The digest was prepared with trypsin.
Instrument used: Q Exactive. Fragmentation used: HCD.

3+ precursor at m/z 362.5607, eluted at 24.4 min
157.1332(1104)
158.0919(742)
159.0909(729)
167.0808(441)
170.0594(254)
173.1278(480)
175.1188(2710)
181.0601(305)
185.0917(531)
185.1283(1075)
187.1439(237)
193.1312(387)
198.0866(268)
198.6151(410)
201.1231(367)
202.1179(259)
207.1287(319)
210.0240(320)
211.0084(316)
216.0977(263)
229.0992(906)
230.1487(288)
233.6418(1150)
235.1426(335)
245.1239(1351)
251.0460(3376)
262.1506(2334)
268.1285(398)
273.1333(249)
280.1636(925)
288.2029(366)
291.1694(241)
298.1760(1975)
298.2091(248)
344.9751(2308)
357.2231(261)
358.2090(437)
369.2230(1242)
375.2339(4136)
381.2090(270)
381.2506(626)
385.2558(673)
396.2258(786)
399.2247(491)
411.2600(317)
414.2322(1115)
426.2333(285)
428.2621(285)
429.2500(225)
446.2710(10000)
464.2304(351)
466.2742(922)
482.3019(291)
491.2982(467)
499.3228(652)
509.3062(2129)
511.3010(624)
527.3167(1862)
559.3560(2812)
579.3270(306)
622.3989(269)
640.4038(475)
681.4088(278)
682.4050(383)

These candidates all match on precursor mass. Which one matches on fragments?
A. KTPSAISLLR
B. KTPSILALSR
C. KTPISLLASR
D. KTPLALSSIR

The answer is KTPSILALSR, option B. Match counts for b and y ions: 4 for A, 9 for B, 7 for C and 4 for D.

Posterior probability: 0.99
Identified fragments:
* 175.1188 = y(1)+
* 262.1506 = y(2)+
* 375.2339 = y(3)+
* 446.2710 = y(4)+
* 559.3560 = y(5)+
* 230.1487 = b(2)+
* 414.2322 = b(4)+
* 527.3167 = b(5)+
* 640.4038 = b(6)+
* 158.0919 = y(1)-NH3+
* 245.1239 = y(2)-NH3+
* 357.2231 = y(3)-H2O+
* 358.2090 = y(3)-NH3+
* 428.2621 = y(4)-H2O+
* 429.2500 = y(4)-NH3+
* 396.2258 = b(4)-H2O+
* 198.6151 = b(4)-H2O++
* 509.3062 = b(5)-H2O+
* 499.3228 = a(5)+
* 157.1332 = int LA-CO
* 167.0808 = int PS-H2O
* 173.1278 = int SI-CO
* 185.0917 = int PS
* 185.1283 = int LA
* 201.1231 = int SI
* 280.1636 = int PSI-H2O
* 298.1760 = int PSI
* 298.2091 = int ILA
* 399.2247 = int TPSI
* 411.2600 = int PSIL